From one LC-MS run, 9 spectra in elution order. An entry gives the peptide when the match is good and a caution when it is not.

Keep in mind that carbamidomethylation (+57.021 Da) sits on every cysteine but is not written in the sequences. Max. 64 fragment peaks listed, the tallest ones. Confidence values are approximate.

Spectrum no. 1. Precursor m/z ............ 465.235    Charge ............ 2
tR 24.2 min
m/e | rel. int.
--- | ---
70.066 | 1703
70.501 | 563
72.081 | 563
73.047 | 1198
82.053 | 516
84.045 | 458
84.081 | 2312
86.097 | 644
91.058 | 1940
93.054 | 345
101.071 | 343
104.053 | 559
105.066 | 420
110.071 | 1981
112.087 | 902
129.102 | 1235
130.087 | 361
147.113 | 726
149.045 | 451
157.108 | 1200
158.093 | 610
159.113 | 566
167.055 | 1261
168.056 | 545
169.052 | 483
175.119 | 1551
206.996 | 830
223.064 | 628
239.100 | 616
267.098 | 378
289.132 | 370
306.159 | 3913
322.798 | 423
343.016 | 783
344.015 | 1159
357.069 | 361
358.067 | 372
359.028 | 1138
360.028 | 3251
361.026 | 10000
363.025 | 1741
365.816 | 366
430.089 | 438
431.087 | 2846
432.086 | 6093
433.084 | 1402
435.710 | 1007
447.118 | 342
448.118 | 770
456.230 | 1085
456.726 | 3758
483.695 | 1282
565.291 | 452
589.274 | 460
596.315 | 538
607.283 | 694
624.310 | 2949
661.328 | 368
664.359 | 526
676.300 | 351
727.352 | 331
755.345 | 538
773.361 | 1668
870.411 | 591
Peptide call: RPSPGEMR - secure
Ion assignments: 175.119 y1+; 306.159 y2+; 589.274 y5+; 676.300 y6+; 773.361 y7+; 624.310 b6+; 755.345 b7+; 157.108 y1-H2O+; 158.093 y1-NH3+; 289.132 y2-NH3+; 607.283 b6-NH3+; 596.315 a6+; 727.352 a7+; 456.230 p-H2O++; 456.726 p-NH3++; 70.066 imm. P; 84.045 imm. E-H2O; 104.053 imm. M; 112.087 imm. R-NH3

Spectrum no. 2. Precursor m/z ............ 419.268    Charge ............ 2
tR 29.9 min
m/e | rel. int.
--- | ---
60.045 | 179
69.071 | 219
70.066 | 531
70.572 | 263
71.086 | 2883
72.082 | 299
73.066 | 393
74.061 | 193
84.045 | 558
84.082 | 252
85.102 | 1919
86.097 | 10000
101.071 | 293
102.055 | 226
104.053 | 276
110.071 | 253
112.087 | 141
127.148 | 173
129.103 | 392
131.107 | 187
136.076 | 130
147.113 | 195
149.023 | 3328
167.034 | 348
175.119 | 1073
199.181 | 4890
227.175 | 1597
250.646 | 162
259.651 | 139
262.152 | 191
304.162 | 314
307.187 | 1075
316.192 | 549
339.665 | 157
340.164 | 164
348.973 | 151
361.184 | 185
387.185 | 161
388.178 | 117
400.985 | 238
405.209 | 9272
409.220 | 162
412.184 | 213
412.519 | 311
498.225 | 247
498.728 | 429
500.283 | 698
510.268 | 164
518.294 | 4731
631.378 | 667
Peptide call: none found

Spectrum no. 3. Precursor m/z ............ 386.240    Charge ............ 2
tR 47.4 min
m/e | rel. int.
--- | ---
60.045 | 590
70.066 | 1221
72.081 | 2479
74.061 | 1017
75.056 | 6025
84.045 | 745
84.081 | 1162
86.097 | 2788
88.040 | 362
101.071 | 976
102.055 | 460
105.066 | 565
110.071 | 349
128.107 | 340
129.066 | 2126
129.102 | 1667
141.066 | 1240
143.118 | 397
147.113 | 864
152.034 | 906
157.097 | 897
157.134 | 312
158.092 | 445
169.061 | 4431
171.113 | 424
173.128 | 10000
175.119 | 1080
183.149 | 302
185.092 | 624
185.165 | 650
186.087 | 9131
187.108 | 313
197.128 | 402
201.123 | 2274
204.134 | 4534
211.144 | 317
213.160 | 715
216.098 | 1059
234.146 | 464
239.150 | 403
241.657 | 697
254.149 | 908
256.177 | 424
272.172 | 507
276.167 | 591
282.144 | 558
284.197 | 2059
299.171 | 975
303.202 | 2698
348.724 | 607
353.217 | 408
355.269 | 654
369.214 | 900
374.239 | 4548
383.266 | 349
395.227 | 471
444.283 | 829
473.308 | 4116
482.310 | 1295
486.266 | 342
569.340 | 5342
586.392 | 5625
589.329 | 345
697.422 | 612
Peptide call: GQLVAVGK - secure
Ion assignments: 147.113 y1+; 204.134 y2+; 303.202 y3+; 374.239 y4+; 473.308 y5+; 586.392 y6+; 186.087 b2+; 299.171 b3+; 129.102 y1-H2O+; 187.108 y2-NH3+; 697.422 y7-NH3+; 169.061 b2-NH3+; 282.144 b3-NH3+; 158.092 a2+; 143.118 int(VA-CO); 157.097 int(VG); 171.113 int(VA); 185.165 int(LV-CO); 213.160 int(LV); 284.197 int(LVA); 383.266 int(LVAV); 72.081 imm. V; 84.045 imm. Q-NH3; 84.081 imm. K-NH3; 86.097 imm. L/I; 101.071 imm. Q

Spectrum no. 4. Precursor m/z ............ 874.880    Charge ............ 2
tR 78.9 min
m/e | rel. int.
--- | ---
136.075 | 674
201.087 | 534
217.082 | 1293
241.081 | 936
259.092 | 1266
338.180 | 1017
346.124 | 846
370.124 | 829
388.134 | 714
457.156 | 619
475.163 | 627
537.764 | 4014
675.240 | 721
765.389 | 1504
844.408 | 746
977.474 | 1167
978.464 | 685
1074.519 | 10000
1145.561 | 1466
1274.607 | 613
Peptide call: SEEEEAPPDGAVAEYR - secure
Ion assignments: 338.180 y2+; 765.389 y7+; 977.474 y9+; 1074.519 y10+; 537.764 y10++; 1145.561 y11+; 1274.607 y12+; 217.082 b2+; 346.124 b3+; 475.163 b4+; 675.240 b6+; 457.156 b4-H2O+; 201.087 int(EA); 241.081 int(EE-H2O); 259.092 int(EE); 370.124 int(EEE-H2O); 388.134 int(EEE); 136.075 imm. Y

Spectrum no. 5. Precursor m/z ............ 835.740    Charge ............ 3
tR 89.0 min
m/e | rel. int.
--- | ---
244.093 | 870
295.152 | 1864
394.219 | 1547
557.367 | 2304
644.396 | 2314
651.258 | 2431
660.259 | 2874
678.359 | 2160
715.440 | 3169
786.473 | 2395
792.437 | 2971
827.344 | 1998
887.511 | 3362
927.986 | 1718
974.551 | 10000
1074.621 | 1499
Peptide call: SSSSSSQPEHSAM[Oxidation]LVSTAASPSLIK - probable
Ion assignments: 557.367 y5+; 644.396 y6+; 715.440 y7+; 786.473 y8+; 887.511 y9+; 974.551 y10+; 927.986 y18++; 651.258 b7+; 660.259 b13++; 244.093 b3-H2O+

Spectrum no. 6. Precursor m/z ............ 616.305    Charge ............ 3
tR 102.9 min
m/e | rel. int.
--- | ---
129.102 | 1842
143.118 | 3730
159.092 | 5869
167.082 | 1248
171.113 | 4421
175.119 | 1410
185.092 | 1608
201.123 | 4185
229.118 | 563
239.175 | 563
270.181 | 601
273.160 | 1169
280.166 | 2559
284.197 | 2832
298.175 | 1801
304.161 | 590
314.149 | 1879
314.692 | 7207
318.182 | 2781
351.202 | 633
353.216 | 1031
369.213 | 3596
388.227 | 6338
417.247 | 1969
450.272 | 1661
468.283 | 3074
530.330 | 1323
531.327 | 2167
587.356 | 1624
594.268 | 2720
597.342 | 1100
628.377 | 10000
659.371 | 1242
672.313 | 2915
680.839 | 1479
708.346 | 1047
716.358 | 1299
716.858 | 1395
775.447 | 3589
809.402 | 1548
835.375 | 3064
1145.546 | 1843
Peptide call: no confident match

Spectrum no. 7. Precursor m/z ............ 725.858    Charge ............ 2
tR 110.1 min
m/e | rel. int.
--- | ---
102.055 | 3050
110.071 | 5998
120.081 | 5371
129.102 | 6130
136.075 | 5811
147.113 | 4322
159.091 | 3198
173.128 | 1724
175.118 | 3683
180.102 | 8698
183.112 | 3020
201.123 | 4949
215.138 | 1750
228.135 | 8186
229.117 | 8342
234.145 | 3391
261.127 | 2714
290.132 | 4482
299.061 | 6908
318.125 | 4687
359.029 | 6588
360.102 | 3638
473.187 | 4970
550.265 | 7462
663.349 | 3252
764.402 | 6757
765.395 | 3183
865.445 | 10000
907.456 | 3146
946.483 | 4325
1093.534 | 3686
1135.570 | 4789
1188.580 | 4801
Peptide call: LDEDLTTLGQMSK - secure
Ion assignments: 147.113 y1+; 234.145 y2+; 550.265 y5+; 663.349 y6+; 764.402 y7+; 865.445 y8+; 229.117 b2+; 473.187 b4+; 129.102 y1-H2O+; 201.123 a2+; 360.102 int(DED); 102.055 imm. E

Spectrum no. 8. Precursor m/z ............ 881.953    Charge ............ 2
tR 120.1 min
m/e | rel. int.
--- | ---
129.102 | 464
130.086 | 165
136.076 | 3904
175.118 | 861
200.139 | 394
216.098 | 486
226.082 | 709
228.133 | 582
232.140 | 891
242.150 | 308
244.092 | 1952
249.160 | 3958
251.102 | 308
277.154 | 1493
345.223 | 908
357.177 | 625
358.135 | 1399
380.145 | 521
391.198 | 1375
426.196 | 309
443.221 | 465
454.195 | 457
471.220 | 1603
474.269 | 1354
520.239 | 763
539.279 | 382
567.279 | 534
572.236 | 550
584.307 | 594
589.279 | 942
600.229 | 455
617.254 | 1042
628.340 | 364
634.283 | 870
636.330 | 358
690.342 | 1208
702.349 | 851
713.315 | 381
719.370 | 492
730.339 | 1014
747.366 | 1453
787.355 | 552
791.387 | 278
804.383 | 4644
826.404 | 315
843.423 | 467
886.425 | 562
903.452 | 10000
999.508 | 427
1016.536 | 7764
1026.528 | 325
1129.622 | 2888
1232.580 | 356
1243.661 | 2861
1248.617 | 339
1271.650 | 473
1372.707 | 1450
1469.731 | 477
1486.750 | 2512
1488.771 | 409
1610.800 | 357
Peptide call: YINENLIVNTDELGR - secure
Ion assignments: 175.118 y1+; 232.140 y2+; 345.223 y3+; 474.269 y4+; 690.342 y6+; 804.383 y7+; 903.452 y8+; 1016.536 y9+; 1129.622 y10+; 1243.661 y11+; 1372.707 y12+; 1486.750 y13+; 277.154 b2+; 391.198 b3+; 520.239 b4+; 634.283 b5+; 747.366 b6+; 787.355 y7-NH3+; 886.425 y8-NH3+; 443.221 y8-H2O++; 999.508 y9-NH3+; 1469.731 y13-NH3+; 617.254 b5-NH3+; 730.339 b6-NH3+; 843.423 b7-NH3+; 249.160 a2+; 719.370 a6+; 200.139 int(IN-CO); 216.098 int(NT); 226.082 int(NE-H2O); 228.133 int(IN); 244.092 int(NE); 357.177 int(INE); 358.135 int(NEN); 471.220 int(INEN); 136.076 imm. Y

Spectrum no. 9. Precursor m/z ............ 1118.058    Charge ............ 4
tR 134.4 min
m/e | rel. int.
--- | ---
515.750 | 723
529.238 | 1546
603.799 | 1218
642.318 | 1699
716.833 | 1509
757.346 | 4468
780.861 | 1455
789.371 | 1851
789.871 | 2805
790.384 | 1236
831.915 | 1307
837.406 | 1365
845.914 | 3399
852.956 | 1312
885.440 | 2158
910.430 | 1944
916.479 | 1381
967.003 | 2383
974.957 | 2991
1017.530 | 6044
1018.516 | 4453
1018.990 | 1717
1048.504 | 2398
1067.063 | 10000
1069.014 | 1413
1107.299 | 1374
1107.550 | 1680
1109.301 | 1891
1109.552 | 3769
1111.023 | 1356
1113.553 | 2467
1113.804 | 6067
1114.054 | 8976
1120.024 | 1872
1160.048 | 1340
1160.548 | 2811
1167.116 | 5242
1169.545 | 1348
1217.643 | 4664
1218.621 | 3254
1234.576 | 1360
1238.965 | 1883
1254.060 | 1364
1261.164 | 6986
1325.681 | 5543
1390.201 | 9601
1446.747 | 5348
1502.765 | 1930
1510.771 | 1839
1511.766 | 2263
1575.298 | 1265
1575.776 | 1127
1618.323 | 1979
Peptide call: no peptide assigned

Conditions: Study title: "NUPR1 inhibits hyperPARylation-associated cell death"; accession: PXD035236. This one is from Homo sapiens. Proteins were digested with trypsin. Tandem mass spectra were obtained on Q Exactive Plus by means of HCD fragmentation.